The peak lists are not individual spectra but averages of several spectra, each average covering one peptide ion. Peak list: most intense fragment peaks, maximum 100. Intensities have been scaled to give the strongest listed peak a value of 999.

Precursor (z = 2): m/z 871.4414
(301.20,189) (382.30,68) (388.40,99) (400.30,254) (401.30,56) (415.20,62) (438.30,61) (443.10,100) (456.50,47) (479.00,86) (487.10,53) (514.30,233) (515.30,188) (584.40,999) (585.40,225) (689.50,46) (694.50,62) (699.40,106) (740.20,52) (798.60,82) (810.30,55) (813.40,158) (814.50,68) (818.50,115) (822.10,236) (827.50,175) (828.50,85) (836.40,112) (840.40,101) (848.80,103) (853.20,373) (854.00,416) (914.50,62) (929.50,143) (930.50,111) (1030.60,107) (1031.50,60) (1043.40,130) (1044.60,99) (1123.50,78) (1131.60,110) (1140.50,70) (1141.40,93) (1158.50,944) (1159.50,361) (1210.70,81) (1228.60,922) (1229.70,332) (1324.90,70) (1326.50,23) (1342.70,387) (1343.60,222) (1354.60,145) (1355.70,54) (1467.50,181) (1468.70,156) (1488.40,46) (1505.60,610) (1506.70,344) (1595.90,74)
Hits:
#1 VHYNPTTTEDPVIQK (very strong)
Modifications: none
Chemical formula: C77H120N20O26
Theoretical neutral mass: 1740.8683 Da
Matched intensity: 73%
Cleavages seen: 12 of 14
Protein: Eukaryotic translation initiation factor 3 subunit D (moe1, O94236)
Residues: 237-251
Identified fragments: y5 584.40, b10 1158.50, y11 1228.60, y13 1505.60, y12 1342.70, b10 isotope 1159.50, y13 isotope 1506.70, y11 isotope 1229.70, b3 400.30, y14²⁺ 822.10, b4 514.30, y5 isotope 585.40, y12 isotope 1343.60, b7 813.40, b12 1354.60, y8 929.50, b9 1043.40, y10 1131.60, y9 1030.60, y6 699.40, b9 isotope 1044.60, y3 388.40, b10-NH3 1141.40, b14²⁺ 798.60, y11-H2O 1210.70, b14 1595.90, b10-H2O 1140.50, b7 isotope 814.50, b3-H2O 382.30, b8 914.50, y7²⁺ 415.20, b6-H2O 694.50, y9 isotope 1031.50, b3 isotope 401.30, y7-H2O 810.30, b12 isotope 1355.70

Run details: The sample derives from Schizosaccharomyces pombe. Ion dissociation was performed by CID. Fragments were measured at unit resolution, so match them within 0.5 m/z.